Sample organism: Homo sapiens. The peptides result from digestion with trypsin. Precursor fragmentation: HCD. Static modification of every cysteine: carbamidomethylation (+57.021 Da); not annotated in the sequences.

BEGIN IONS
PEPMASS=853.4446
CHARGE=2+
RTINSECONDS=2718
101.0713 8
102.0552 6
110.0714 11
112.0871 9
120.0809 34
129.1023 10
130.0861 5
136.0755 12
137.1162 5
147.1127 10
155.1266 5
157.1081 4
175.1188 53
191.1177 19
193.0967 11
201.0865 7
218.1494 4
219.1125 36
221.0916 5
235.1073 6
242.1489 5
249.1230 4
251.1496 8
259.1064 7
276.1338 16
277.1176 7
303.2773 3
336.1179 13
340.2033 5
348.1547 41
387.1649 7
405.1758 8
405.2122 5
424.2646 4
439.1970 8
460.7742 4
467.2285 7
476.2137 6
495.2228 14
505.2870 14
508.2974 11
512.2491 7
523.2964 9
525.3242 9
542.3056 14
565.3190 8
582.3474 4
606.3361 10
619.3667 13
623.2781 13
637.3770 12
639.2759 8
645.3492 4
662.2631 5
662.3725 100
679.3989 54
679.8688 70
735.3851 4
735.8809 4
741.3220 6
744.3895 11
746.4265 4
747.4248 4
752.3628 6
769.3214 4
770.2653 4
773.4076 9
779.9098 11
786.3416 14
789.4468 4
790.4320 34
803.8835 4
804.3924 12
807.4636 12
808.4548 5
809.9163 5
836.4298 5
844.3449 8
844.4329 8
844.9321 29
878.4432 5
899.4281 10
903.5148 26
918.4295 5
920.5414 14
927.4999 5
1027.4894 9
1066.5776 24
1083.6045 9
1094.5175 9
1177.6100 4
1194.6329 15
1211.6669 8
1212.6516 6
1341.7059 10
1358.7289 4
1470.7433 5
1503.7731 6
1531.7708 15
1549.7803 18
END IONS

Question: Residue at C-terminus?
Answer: The residue is arginine (R).

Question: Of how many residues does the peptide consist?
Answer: Residue count: 14.

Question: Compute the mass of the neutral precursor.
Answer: Applying (m/z − 1.00728) × 2 yields 1704.875 Da.

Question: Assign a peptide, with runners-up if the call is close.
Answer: FAEFQYLQPGPPRR 99%

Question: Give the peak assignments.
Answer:
mz,ion
101.0713,Q immonium
102.0552,E immonium
112.0871,R-NH3 immonium
120.0809,F immonium
136.0755,Y immonium
157.1081,y1-H2O
175.1188,y1
191.1177,a2
201.0865,AE internal
219.1125,b2
242.1489,LQ internal
249.1230,EF-CO internal
259.1064,EF-H2O internal
276.1338,FQ internal
277.1176,EF internal
348.1547,b3
387.1649,EFQ-H2O internal
405.1758,EFQ internal
405.2122,QYL internal
439.1970,FQY internal
460.7742,y8 2+
467.2285,a4
476.2137,AEFQ internal
495.2228,b4
505.2870,PGPPR internal
508.2974,y4-NH3
525.3242,y4
542.3056,y9 2+
565.3190,y5-NH3
582.3474,y5
606.3361,y10 2+
623.2781,b5
662.3725,y6-NH3
679.3989,y6
679.8688,y11 2+
735.3851,y12-H2O 2+
735.8809,y12-NH3 2+
744.3895,y12 2+
769.3214,b6-NH3
779.9098,y13 2+
786.3416,b6
790.4320,y7-NH3
807.4636,y7
844.4329,precursor-H2O 2+
844.9321,precursor-NH3 2+
899.4281,b7
903.5148,y8-NH3
920.5414,y8
1027.4894,b8
1066.5776,y9-NH3
1083.6045,y9
1194.6329,y10-NH3
1211.6669,y10
1341.7059,y11-NH3
1358.7289,y11
1470.7433,y12-NH3
1503.7731,a13
1531.7708,b13